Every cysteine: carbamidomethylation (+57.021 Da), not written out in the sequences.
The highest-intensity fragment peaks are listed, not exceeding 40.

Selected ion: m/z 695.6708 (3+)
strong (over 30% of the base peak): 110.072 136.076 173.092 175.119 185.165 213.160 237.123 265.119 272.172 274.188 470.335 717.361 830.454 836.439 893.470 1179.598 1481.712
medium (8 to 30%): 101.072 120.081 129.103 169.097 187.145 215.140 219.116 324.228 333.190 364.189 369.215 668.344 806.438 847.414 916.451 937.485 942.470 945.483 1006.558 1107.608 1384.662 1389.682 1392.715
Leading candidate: GCSGVSVSTAELTPAGLAHDR [high]
Mods: only the fixed ones
Molecular formula: C85H141N27O32S
Calculated monoisotopic mass: 2083.9957 Da
Precursor error: -2.4 ppm
Backbone bonds with an ion: 5 of 20
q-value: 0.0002
Source protein: MOSC domain-containing protein (SRIMR7_14730, A0ABY3YZC9)
Protein's organism: Streptomyces rimosus
Order not fixed by the main ion series: G1-A10, E11-L12, P14-A15, G16-D20
Ions assigned: [(175.12, "y1+"), (668.34, "y6+"), (836.44, "y8+"), (937.49, "y9+"), (1179.60, "y11+"), (110.07, "imm H")]

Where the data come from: Sample: Streptomyces rimosus subsp. rimosus. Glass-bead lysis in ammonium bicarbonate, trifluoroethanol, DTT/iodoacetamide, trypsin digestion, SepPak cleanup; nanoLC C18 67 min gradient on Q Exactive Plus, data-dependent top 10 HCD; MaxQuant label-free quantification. Conditions of this sample: material: cells. Peptides were produced with trypsin as the protease. Fragments with a clear isotope pattern were recalculated as singly charged ions.